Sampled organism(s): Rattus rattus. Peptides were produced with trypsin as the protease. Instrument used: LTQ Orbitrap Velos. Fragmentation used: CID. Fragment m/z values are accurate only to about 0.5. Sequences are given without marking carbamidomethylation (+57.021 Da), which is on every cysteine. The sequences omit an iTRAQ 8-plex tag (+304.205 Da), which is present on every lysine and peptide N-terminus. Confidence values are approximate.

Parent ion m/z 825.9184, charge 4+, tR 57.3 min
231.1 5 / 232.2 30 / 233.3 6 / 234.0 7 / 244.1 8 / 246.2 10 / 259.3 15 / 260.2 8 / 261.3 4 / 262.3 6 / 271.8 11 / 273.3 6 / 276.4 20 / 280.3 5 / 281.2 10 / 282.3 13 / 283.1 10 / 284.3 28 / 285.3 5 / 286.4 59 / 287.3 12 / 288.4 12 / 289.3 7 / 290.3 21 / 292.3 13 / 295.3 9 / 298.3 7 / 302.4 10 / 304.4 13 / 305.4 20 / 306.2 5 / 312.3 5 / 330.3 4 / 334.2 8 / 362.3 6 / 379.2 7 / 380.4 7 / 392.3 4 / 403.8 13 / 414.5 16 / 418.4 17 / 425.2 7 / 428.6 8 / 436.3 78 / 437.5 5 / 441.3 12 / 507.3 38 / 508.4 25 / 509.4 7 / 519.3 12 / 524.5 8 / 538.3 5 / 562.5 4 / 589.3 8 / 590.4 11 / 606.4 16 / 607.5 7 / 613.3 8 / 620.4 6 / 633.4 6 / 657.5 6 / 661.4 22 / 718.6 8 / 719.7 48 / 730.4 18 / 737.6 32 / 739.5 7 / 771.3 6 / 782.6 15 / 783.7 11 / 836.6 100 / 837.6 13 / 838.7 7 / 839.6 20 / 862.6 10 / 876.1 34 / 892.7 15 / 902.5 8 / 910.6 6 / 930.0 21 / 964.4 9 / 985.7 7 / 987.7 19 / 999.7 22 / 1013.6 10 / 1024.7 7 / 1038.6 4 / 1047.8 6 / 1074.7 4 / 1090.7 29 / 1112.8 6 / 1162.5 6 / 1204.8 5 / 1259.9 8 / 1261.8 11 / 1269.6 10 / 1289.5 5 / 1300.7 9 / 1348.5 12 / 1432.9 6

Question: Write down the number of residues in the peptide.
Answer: Its length is 27 residues.

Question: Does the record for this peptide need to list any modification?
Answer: None to report.

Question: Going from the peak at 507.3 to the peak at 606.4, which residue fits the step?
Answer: Taking the difference yields 99.1, in agreement with valine (V), residue mass 99.1.

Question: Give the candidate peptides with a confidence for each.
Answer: ITAFVPNDGCLNFIEENDEVLVAGFGR
Conf.: confident, 99%

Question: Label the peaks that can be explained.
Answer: 232.2 [y2]; 362.3 [y3-17]; 379.2 [y3]; 418.4 [b1]; 436.3 [y4]; 437.5 [y4 iso1]; 507.3 [y5]; 519.3 [b2]; 562.5 [a3]; 590.4 [b3]; 606.4 [y6]; 607.5 [y6 iso1]; 719.7 [y7]; 737.6 [b4]; 836.6 [b5]; 837.6 [b5 iso1]; 1047.8 [b7]; 1348.5 [b21(2+)]

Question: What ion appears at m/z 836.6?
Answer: m/z 836.6 is b5: the first 5 residues (ITAFV), charge 1+.

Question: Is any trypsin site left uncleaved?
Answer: It has none.

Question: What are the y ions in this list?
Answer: y2, y3, y4, y5, y6 and y7.